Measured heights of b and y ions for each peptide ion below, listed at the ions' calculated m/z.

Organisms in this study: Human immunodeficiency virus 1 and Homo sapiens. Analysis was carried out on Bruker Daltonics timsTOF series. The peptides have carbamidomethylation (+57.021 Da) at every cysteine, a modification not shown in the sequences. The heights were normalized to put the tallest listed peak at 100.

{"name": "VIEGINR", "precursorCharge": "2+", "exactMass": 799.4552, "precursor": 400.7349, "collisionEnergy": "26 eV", "peak_list": [[213.160,16,"b2"],[289.162,14,"y2"],[402.246,9,"y3"],[459.267,30,"y4"],[588.310,100,"y5"],[701.394,56,"y6"]]}

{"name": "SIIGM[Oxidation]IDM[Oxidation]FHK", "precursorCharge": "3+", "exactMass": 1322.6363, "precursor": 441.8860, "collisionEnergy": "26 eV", "peak_list": [[403.697,38,"y6^2+"],[431.240,64,"y3"],[477.215,88,"y7^2+"],[505.725,52,"y8^2+"],[562.267,100,"y9^2+"],[578.276,64,"y4"],[693.302,62,"y5"],[806.387,88,"y6"],[1010.443,36,"y8"]]}

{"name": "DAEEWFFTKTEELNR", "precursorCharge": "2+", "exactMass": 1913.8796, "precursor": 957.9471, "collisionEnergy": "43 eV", "peak_list": [[316.114,59,"b3"],[402.246,71,"y3"],[445.157,100,"b4"],[531.289,60,"y4"],[631.236,44,"b5"],[660.331,53,"y5"],[761.379,36,"y6"],[778.304,45,"b6"],[889.474,40,"y7"],[925.373,48,"b7"],[990.521,85,"y8"],[1026.420,67,"b8"],[1137.590,53,"y9"],[1154.515,36,"b9"],[1284.658,37,"y10"],[1513.648,52,"b12"]]}

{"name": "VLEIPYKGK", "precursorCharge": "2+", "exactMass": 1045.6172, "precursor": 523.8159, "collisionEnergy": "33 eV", "peak_list": [[213.160,15,"b2"],[332.229,24,"y3"],[342.202,23,"b3"],[455.286,18,"b4"],[495.293,28,"y4"],[592.345,100,"y5"],[705.429,37,"y6"],[834.472,51,"y7"],[947.556,24,"y8"]]}

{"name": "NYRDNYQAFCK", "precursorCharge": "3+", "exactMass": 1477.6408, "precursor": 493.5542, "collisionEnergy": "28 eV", "peak_list": [[307.143,100,"y2"],[327.157,97,"y5^2+"],[413.678,91,"b6^2+"],[434.215,53,"b3"],[454.212,75,"y3"],[525.249,75,"y4"],[549.242,52,"b4"],[601.275,73,"y9^2+"],[653.308,47,"y5"],[663.284,94,"b5"],[682.806,61,"y10^2+"],[816.371,59,"y6"],[826.348,75,"b6"],[954.406,81,"b7"]]}

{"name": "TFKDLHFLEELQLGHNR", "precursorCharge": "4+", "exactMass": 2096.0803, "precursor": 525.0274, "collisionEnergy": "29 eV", "peak_list": [[371.698,100,"b6^2+"],[483.242,49,"y4"],[483.759,48,"y8^2+"],[492.245,33,"b4"],[501.774,56,"b8^2+"],[548.281,68,"y9^2+"],[566.295,49,"b9^2+"],[596.326,60,"y5"],[630.817,46,"b10^2+"],[724.385,38,"y6"],[746.886,32,"y12^2+"],[837.469,23,"y7"],[966.512,24,"y8"],[1002.541,38,"b8"]]}

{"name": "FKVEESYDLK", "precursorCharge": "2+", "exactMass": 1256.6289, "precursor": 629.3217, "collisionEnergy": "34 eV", "peak_list": [[260.197,33,"y2"],[276.171,100,"b2"],[375.224,31,"y3"],[375.239,48,"b3"],[504.282,32,"b4"],[538.287,31,"y4"],[625.319,41,"y5"],[633.324,35,"b5"],[754.362,66,"y6"],[883.404,40,"y7"],[883.420,34,"b7"],[982.473,100,"y8"],[998.447,29,"b8"],[1110.568,49,"y9"],[1111.531,27,"b9"]]}

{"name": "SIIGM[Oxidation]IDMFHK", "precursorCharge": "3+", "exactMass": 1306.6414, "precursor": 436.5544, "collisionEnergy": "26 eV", "peak_list": [[284.172,47,"y2"],[395.699,100,"y6^2+"],[431.240,34,"y3"],[469.217,90,"y7^2+"],[497.728,38,"y8^2+"],[554.270,47,"y9^2+"],[562.281,32,"y4"],[677.308,40,"y5"],[790.392,63,"y6"],[994.448,46,"y8"]]}

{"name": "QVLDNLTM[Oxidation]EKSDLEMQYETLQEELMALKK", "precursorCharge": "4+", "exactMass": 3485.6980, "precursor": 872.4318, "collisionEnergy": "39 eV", "peak_list": [[275.208,35,"y2"],[341.218,37,"b3"],[352.230,39,"y6^2+"],[388.292,40,"y3"],[456.245,51,"b4"],[459.329,28,"y4"],[481.273,52,"y8^2+"],[545.302,43,"y9^2+"],[570.288,30,"b5"],[590.369,51,"y5"],[601.844,38,"y10^2+"],[652.368,33,"y11^2+"],[683.372,32,"b6"],[703.453,32,"y6"],[716.889,30,"y12^2+"],[752.372,54,"b13^2+"],[798.421,80,"y13^2+"],[832.496,24,"y7"],[862.450,38,"y14^2+"],[882.413,24,"b15^2+"],[927.971,50,"y15^2+"],[961.539,34,"y8"],[992.492,42,"y16^2+"],[1049.034,49,"y17^2+"],[1060.498,100,"b9"],[1089.597,49,"y9"],[1150.063,77,"y19^2+"],[1202.681,30,"y10"],[1263.591,30,"b21^2+"],[1278.632,63,"y21^2+"],[1303.729,42,"y11"],[1432.772,42,"y12"]]}

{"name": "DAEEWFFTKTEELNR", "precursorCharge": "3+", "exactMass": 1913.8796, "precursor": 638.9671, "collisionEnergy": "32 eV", "peak_list": [[316.114,20,"b3"],[402.246,17,"y3"],[445.157,12,"b4"],[445.241,26,"y7^2+"],[495.764,36,"y8^2+"],[531.289,25,"y4"],[569.299,100,"y9^2+"],[577.761,28,"b9^2+"],[628.285,28,"b10^2+"],[631.236,16,"b5"],[642.833,46,"y10^2+"],[660.331,14,"y5"],[735.872,71,"y11^2+"],[761.379,41,"y6"],[800.394,23,"y12^2+"],[864.915,20,"y13^2+"],[889.474,12,"y7"],[900.434,16,"y14^2+"],[990.521,12,"y8"],[1137.590,26,"y9"],[1284.658,12,"y10"]]}

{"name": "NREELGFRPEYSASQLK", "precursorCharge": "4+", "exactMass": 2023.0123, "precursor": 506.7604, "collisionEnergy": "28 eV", "peak_list": [[260.197,46,"y2"],[388.255,39,"y3"],[400.194,71,"b3"],[463.235,35,"y8^2+"],[475.287,54,"y4"],[529.237,92,"b4"],[546.325,31,"y5"],[550.286,45,"b9^2+"],[589.812,74,"y10^2+"],[614.807,46,"b10^2+"],[633.357,54,"y6"],[663.346,40,"y11^2+"],[691.857,81,"y12^2+"],[696.339,51,"b11^2+"],[739.855,47,"b12^2+"],[748.399,100,"y13^2+"],[882.919,32,"b15^2+"],[955.492,42,"y16^2+"]]}

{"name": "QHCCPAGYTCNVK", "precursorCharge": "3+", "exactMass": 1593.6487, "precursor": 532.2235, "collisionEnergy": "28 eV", "peak_list": [[266.125,13,"b2"],[293.597,7,"b4^2+"],[311.155,9,"y5^2+"],[342.123,10,"b5^2+"],[360.224,21,"y3"],[377.642,25,"b6^2+"],[392.687,24,"y6^2+"],[406.152,13,"b7^2+"],[426.155,25,"b3"],[487.684,10,"b8^2+"],[505.242,10,"y9^2+"],[520.255,39,"y4"],[586.186,100,"b4"],[621.302,90,"y5"],[683.239,6,"b5"],[754.276,12,"b6"],[784.366,21,"y6"],[811.297,32,"b7"],[841.387,63,"y7"],[912.424,25,"y8"],[974.361,5,"b8"],[1009.477,5,"y9"],[1075.408,7,"b9"],[1235.439,7,"b10"]]}